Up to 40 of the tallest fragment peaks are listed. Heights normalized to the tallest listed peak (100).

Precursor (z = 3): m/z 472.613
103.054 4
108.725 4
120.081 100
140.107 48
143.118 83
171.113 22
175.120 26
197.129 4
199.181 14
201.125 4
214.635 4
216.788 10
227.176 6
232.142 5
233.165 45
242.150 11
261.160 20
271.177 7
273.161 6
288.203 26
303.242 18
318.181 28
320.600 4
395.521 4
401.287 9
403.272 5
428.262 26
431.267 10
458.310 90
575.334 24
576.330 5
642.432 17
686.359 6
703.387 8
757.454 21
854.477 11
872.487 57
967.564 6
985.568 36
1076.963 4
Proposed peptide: GLFIIDDK(prop)GILR
ID confidence: 90%
Share of listed intensity explained: 77%; Backbone bonds with an ion: 10 of 11; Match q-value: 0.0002; Observed mass: 1414.817 Da; Stretches of unproven order: G1-L2
What each peak is: {"175.120": "y1", "288.203": "y2", "401.287": "y3", "458.310": "y4", "642.432": "y5", "757.454": "y6", "872.487": "y7", "985.568": "y8", "171.113": "b2", "318.181": "b3", "431.267": "b4", "271.177": "y2-NH3", "854.477": "y7-H2O", "967.564": "y8-H2O", "143.118": "a2", "403.272": "a4", "199.181": "int. II-CO", "227.176": "int. II", "233.165": "int. LF-CO", "242.150": "int. K(prop)G", "261.160": "int. LF", "120.081": "Imm-F"}

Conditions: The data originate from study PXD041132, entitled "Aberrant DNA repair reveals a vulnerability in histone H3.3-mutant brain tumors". Sample organism: Homo sapiens. Sample details: run type: blank. The digest was prepared with trypsin. Run on Q Exactive HF, fragmented with HCD.